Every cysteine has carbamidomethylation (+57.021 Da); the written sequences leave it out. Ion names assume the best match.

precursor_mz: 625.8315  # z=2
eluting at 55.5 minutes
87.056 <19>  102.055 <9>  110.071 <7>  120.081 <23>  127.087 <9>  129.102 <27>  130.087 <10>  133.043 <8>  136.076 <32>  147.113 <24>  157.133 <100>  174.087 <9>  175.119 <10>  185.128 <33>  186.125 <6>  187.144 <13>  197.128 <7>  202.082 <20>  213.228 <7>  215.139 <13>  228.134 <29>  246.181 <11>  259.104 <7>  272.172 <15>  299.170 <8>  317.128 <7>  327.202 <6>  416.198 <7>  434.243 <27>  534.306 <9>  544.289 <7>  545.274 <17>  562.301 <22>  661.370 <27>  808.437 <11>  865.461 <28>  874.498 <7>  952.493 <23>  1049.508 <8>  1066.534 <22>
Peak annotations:
m/z 87.056: imm N
m/z 120.081: imm F
m/z 129.102: y1-H2O
m/z 130.087: y1-NH3
m/z 147.113: y1
m/z 157.133: a2
m/z 174.087: int(NS-CO)
m/z 185.128: b2
m/z 202.082: int(NS)
m/z 228.134: int(LN)
m/z 246.181: y2
m/z 259.104: int(NSG)
m/z 299.170: b3
m/z 317.128: int(QGM)
m/z 416.198: int(VQGM)
m/z 434.243: y4
m/z 545.274: y5-NH3
m/z 562.301: y5
m/z 661.370: y6
m/z 808.437: y7
m/z 865.461: y8
m/z 952.493: y9
m/z 1049.508: y10-NH3
m/z 1066.534: y10
Possible identities:
1. ALNSGFVQGMVK, probability 99%
Modified residues: none
Chemical formula: C55H91N15O16S
Precursor error: -0.4 ppm
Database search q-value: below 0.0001
Precursor neutral mass: 1249.648 Da
Order taken from the database: A1-L2, G9-M10

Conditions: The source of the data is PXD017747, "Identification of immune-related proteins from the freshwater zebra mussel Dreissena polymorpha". Sample source (organism): Dreissena polymorpha. Enzymatic digestion was performed using trypsin. Instrument used: Q Exactive HF.